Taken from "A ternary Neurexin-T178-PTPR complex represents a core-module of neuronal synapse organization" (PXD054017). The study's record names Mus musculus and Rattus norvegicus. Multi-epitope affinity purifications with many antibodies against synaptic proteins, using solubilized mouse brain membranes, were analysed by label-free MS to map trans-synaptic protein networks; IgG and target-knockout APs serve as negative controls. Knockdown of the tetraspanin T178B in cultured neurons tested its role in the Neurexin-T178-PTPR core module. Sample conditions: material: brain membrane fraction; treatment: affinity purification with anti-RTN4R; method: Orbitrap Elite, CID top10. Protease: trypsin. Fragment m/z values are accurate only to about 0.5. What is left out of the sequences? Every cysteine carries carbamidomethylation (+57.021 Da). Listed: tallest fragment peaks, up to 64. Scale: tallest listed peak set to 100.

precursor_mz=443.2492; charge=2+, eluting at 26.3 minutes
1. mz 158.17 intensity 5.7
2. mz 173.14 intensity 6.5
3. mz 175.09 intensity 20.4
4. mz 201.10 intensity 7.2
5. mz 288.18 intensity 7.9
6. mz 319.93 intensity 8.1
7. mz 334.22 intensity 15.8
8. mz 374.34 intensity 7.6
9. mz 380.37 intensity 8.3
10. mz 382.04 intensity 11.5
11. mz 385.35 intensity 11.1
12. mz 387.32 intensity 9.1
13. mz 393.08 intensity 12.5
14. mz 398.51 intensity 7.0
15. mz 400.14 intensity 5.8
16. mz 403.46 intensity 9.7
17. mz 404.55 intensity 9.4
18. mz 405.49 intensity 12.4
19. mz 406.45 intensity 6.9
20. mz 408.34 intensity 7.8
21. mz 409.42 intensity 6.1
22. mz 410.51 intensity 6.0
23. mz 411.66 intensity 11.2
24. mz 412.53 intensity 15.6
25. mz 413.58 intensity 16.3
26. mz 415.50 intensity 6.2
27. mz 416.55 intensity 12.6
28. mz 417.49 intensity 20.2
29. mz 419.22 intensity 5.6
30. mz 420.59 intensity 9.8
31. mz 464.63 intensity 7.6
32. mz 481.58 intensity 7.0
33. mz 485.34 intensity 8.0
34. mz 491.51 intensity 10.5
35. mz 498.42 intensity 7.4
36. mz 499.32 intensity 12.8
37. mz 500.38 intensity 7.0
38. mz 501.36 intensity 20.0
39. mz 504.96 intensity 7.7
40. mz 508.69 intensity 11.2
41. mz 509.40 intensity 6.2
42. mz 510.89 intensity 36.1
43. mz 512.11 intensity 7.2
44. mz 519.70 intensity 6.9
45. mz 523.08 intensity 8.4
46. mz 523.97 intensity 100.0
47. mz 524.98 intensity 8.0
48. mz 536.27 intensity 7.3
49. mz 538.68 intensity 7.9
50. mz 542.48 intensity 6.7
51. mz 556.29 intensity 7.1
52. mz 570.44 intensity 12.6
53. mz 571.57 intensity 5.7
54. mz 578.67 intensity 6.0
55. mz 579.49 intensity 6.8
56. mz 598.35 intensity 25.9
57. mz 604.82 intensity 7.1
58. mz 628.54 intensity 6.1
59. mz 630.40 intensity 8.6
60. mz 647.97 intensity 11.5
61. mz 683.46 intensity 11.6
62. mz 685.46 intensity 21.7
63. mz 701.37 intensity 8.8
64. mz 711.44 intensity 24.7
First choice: [Formyl]-RAENVLR (confidence 80%)
Assigned peaks: {"y1+": 175.09, "y2+": 288.18, "y3+": 387.32, "y4+": 501.36, "y5+": 630.40, "y6+": 701.37, "b3+": 385.35, "b4+": 499.32, "b5+": 598.35, "b6+": 711.44, "y1-NH3+": 158.17, "y6-H2O+ or a6+": 683.46}